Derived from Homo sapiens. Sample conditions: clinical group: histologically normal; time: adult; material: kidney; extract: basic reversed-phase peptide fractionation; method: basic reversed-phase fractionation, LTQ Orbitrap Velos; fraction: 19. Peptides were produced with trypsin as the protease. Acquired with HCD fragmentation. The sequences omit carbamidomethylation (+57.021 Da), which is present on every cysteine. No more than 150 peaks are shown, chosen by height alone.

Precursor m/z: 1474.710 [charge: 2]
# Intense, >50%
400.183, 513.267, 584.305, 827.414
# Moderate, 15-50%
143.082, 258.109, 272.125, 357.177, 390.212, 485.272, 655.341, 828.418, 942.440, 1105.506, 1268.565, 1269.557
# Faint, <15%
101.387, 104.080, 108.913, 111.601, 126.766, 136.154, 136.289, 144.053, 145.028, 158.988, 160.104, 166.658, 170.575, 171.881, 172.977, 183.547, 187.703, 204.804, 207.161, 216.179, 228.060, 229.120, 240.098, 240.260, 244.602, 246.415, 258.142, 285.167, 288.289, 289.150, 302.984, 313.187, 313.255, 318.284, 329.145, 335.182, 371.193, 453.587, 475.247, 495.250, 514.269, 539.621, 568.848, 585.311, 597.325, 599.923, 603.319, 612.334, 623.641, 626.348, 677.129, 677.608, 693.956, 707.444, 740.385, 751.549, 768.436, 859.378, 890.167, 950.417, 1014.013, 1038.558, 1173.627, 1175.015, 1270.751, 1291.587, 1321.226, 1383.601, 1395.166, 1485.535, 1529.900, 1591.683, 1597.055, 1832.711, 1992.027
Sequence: (+43.01)-VEQIAAIAQELNELDYYDSHNVNTR
Probability: 99%
Modified residues: carbamylation on the N-terminus
Explained intensity: 63%
Bond coverage: 14 of 24
Protein match: Alpha-actinin-4 (ACTN4, O43707)
Marked peaks:
b1 143.08
int LD 229.12
int EQ-H2O 240.10
int EQ 258.11
b2 272.13
int QIA 313.19
int AQE 329.15
int ELN 357.18
int EQI 371.19
y3 390.21
b3 400.18
a4 485.27
b4 513.27
b4 M+1 514.27
b5 584.31
b5 M+1 585.31
y5 603.32
b6 655.34
y6 740.39
y7 827.41
y7 M+1 828.42
y8 942.44
y9 1105.51
y10 1268.57
y10 M+1 1269.56
y11 1383.60
y24-NH3++ 1395.17